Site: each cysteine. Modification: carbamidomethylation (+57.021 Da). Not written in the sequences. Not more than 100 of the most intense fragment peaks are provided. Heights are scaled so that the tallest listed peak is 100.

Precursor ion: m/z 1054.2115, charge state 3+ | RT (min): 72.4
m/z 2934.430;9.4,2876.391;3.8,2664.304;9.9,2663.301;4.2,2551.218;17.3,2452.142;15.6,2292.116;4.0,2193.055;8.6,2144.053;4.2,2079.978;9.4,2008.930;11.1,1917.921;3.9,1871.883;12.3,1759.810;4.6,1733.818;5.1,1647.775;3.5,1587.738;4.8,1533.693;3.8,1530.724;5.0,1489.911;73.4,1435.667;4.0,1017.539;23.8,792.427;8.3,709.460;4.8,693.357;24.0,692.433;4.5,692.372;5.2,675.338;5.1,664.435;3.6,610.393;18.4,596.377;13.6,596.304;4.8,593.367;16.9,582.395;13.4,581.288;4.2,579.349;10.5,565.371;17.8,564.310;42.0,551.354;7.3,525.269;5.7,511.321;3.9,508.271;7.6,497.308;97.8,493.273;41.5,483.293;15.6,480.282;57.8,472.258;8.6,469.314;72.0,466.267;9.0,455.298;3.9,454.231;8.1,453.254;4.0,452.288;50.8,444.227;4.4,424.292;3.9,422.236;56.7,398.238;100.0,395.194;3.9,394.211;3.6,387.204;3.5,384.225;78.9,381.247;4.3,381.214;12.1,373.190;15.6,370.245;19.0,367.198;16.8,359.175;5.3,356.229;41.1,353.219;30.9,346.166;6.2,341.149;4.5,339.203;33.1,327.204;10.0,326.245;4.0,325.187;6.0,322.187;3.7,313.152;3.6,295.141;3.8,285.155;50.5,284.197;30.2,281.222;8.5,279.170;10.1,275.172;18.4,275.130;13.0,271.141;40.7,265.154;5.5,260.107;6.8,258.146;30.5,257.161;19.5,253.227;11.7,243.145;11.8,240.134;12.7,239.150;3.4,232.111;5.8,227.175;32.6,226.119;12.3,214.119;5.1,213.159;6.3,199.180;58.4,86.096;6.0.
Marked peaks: 275.172 is y2 | 422.236 is y3 | 493.273 is y4 | 564.310 is y5 | 693.357 is y6 | 792.427 is y7 | 1017.539 is y9 | 1530.724 is y13 | 1587.738 is y14 | 1871.883 is y16 | 2008.930 is y17 | 2079.978 is y18 | 2193.055 is y19 | 2292.116 is y20 | 2452.142 is y21 | 2551.218 is y22 | 2664.304 is y23 | 2934.430 is y26 | 227.175 is b2 | 284.197 is b3 | 398.238 is b4 | 497.308 is b5 | 610.393 is b6 | 709.460 is b7 | 2144.053 is b19 | 257.161 is y2-H2O | 258.146 is y2-NH3 | 381.214 is b4-NH3 | 480.282 is b5-NH3 | 593.367 is b6-NH3 | 692.433 is b7-NH3 | 199.180 is a2 | 370.245 is a4 | 469.314 is a5 | 582.395 is a6 | 213.159 is internal VL | 214.119 is internal NV | 226.119 is internal PQ | 232.111 is internal VC-CO | 260.107 is internal VC | 271.141 is internal GNV | 285.155 is internal LGN | 322.187 is internal LAH | 325.187 is internal PQV | 327.204 is internal NVL | 359.175 is internal VCV | 373.190 is internal LVC | 384.225 is internal LGNV | 444.227 is internal CVLA | 454.231 is internal PQVQ(deam) | 472.258 is internal VLVC | 596.304 is internal PQVQ(deam)AA | 86.096 is immonium L/I
Peptide candidates:
#1 LLGNVLVCVLAHHFGHDFNPQVQ(deam)AAFQK (95%)
Modifications: deamidation on Q23
Chemical formula: C145H218N40O38S
Precursor mass error: +1.6 ppm
Intensity explained: 70%
Cleavages seen: 20 of 27
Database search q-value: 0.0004
Precursor neutral mass: 3159.613 Da

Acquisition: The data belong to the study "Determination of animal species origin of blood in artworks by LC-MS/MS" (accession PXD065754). The sample: extract: tryptic peptide digest. Protease: trypsin. For these measurements the instrument was timsTOF HT.